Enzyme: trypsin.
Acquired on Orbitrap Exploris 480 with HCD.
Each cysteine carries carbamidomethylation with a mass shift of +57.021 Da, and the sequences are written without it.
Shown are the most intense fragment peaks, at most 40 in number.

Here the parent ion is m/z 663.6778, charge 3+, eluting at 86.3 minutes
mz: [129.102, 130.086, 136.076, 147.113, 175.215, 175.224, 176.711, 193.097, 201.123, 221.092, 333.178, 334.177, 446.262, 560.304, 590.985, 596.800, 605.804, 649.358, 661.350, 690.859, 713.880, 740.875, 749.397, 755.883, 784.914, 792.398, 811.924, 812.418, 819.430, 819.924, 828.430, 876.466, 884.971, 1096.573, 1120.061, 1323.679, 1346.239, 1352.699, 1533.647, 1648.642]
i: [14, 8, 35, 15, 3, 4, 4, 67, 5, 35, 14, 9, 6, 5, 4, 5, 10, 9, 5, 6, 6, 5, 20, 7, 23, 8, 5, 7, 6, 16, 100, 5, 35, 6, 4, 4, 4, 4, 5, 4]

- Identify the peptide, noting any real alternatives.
  GYISAAELRHVMTNLGEK
Est. probability: 99%
Also possible: -

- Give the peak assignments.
  y1-H2O+ 129.102; y1-NH3+ 130.086; immonium Y 136.076; y1+ 147.113; a2+ 193.097; int. IS 201.123; b2+ 221.092; y3+ 333.178; b3+ 334.177; y4+ 446.262; y5+ 560.304; y11++ 649.358; y6+ 661.350; y12++ 713.880; y13-NH3++ 740.875; y13++ 749.397; y14++ 784.914; y7+ 792.398; y15-H2O++ 819.430; b15-H2O++ 819.924; y15++ 828.430; y16-NH3++ 876.466; y16++ 884.971

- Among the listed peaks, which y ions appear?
  y1, y3, y4, y5, y6, y7, y11, y12, y13, y14, y15 and y16.

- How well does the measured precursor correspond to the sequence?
  Theoretical m/z = 663.6789, thus error = -1.7 ppm.

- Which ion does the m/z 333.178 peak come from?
  The ion y3+ accounts for m/z 333.178: the last 3 residues (GEK), charge 1+.

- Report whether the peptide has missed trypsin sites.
  The chain stayed uncut after R9, which makes 1.